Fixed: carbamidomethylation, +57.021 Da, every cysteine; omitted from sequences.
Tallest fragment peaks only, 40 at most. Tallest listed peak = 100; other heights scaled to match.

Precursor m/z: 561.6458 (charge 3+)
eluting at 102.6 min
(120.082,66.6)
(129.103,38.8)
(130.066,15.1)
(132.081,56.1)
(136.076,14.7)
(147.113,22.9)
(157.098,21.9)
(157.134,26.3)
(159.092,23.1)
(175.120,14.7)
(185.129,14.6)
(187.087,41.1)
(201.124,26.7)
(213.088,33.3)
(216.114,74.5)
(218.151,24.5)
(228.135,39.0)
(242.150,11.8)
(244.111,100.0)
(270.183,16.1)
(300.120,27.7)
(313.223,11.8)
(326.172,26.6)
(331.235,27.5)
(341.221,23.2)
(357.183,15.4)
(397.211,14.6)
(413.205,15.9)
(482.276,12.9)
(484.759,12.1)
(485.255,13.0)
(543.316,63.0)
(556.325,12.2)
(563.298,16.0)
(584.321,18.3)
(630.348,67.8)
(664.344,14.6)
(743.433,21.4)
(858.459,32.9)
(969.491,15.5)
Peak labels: 147.113 (y1 +K); 218.151 (y2 +A); 331.235 (y3 +L); 543.316 (y5 +PD); 630.348 (y6 +S); 743.433 (y7 +I); 858.459 (y8 +D); 244.111 (b2 +GW); 584.321 (b6); 129.103 (y1-H2O); 201.124 (y2-NH3); 313.223 (y3-H2O); 969.491 (y9-NH3); 484.759 (y9-H2O(2+)); 485.255 (y9-NH3(2+)); 216.114 (a2); 556.325 (a6); 157.098 (internal GV); 157.134 (internal AI-CO); 185.129 (internal AI); 213.088 (internal PD); 228.135 (internal GVA); 242.150 (internal IQ); 270.183 (internal LGV); 300.120 (internal SPD); 326.172 (internal PDL); 341.221 (internal LGVA); 397.211 (internal PDLA); 413.205 (internal DISP); 159.092 (imm(W))
Candidates:
- GWLGVAIQDISPDLAK | confident
Modifications: none
Intensity explained: 77%
Backbone bonds with an ion: 9 of 15
From protein: Probable periplasmic serine endoprotease DegP-like (degP, Q1Q2D9)
Precursor neutral mass: 1681.916 Da
Residues the ladder does not order: G1-W2, L3-A6, I7-Q8, P12-D13

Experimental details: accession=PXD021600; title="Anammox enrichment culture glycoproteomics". Organisms in this study: Candidatus Kuenenia stuttgartensis and Candidatus Brocadia sapporoensis. Sample details: material: enrichment culture biomass. The peptides result from digestion with trypsin. Measured on Q Exactive (HCD).